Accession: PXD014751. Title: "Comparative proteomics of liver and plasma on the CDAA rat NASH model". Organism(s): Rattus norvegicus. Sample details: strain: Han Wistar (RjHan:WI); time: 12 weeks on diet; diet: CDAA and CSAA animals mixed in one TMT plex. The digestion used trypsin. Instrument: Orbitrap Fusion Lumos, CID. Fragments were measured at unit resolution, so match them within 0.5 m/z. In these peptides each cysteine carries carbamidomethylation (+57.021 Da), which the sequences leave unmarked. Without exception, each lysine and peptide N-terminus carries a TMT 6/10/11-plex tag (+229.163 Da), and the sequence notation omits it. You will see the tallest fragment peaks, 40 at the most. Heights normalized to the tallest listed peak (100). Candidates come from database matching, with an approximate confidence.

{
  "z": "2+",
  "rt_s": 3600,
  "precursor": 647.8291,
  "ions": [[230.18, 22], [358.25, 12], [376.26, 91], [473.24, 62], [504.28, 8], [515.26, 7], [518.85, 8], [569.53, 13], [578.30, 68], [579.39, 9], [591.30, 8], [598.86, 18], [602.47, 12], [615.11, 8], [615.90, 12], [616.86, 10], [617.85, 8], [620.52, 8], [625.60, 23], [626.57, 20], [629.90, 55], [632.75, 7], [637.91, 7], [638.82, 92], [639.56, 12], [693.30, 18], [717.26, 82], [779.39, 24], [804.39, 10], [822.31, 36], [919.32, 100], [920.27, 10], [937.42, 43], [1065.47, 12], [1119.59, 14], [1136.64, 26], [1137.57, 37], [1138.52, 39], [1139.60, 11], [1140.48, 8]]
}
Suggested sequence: QDEDSDK [99%]
Elemental formula: C47[13C]8H89N11[15N]2O22; Monoisotopic mass: 1293.6454 Da; Share of listed intensity explained: 60%; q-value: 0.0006; Observed mass: 1293.644 Da; Order not shown by the fragments: S5-D6
Peak annotations: b1 358.25, y1 376.26, b2 473.24, y3 578.30, y3 iso1 579.39, b3 602.47, prec-18^2 638.82, y4 693.30, b4 717.26, b5 or y5-18 804.39, y5 822.31, b6 919.32, b6 iso1 920.27, y6 937.42